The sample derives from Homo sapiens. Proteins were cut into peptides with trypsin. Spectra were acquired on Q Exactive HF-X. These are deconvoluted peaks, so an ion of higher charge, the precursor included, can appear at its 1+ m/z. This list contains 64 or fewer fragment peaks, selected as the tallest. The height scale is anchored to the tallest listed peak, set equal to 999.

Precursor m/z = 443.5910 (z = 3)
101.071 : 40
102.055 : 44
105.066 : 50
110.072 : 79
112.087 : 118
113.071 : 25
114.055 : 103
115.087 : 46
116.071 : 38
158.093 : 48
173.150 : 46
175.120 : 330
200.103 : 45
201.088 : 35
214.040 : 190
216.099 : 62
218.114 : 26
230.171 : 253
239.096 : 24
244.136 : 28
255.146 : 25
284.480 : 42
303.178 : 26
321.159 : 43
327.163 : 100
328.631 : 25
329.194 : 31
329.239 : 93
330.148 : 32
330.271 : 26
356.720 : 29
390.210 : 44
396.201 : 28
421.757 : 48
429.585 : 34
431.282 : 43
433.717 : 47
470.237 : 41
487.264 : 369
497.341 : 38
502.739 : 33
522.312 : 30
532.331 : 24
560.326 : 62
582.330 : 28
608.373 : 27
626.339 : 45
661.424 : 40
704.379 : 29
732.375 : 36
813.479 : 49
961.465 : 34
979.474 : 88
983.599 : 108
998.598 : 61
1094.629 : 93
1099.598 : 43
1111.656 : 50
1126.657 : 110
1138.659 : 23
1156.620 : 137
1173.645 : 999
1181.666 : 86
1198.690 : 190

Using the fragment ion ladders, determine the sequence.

Neutral precursor mass: 1327.751 Da, from m/z 443.5910 at charge 3+.

y ladder from the C-terminus, baseline water + proton = 19.018:
y1 175.120: +156.102 = R
y2 303.178: +128.058 = Q
y3 390.210: +87.032 = S
y4 487.264: +97.054 = P
From: last y ion; to: whole peptide (MH+); difference: 841.49 = unidentified residues

b series read N-terminus first; origin at a proton (1.007):
b1 114.055: +113.048 = A with the terminal +42.01
b2 201.088: +87.033 = S

Between the cleavages of b 201.088 and y 487.264, by the precursor mass: 641.41 = unidentified residues

Combined: [+42.0106]-AS[gap 641.41]PSQR. These steps give only the mass of each gap.

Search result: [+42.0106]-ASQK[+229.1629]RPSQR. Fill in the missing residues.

641.41 Da is QK[+229.1629]R, whose residues add up to 641.418.
Calculated mass 1327.752 Da; observed 1327.751 Da.

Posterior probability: 99%
Peak annotations: 101.071: immonium Q, 112.087: immonium R-NH3, 114.055: b1, 158.093: y1-NH3, 175.120: y1, 201.088: b2, 230.171: cleaved tag, 244.136: y4^2, 303.178: y2, 390.210: y3, 421.757: b5^2, 470.237: y4-NH3, 487.264: y4, 626.339: y5-NH3, 983.599: y6-NH3, 1111.656: y7-NH3, 1198.690: y8-NH3